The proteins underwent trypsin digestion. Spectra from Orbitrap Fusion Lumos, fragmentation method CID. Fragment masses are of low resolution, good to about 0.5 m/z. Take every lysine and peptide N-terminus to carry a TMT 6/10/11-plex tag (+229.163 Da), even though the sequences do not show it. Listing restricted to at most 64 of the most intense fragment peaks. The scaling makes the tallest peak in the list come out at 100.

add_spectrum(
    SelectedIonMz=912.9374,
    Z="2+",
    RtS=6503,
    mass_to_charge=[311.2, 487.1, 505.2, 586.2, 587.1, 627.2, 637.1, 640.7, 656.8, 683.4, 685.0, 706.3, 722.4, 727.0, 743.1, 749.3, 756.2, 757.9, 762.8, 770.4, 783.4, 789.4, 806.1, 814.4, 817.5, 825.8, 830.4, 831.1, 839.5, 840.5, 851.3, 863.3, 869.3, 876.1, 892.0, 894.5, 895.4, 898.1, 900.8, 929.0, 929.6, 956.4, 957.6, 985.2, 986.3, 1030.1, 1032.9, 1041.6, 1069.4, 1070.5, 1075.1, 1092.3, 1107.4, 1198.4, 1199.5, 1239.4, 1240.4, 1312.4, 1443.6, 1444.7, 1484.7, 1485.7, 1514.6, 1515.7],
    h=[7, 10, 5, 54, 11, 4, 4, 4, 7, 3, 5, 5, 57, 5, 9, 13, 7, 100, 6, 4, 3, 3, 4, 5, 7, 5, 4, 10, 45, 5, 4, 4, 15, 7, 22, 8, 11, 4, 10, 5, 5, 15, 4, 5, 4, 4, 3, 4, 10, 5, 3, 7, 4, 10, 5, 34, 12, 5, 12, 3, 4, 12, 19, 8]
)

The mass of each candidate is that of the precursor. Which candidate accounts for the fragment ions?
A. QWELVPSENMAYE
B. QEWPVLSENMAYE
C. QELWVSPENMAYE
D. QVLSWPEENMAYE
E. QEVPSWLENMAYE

The answer is E.

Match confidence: very high, 99%
Peak annotations: b2 = 487.1; b3 = 586.2; b3+i = 587.1; y5 = 627.2; y6 = 756.2; y7-H2O = 851.3; y7 = 869.3; b6 = 956.4; b6+i = 957.6; b7 = 1069.4; b7+i = 1070.5; b8 = 1198.4; b8+i = 1199.5; y10 = 1239.4; y10+i = 1240.4; b9 = 1312.4; b10 = 1443.6; b10+i = 1444.7; b11 = 1514.6; b11+i = 1515.7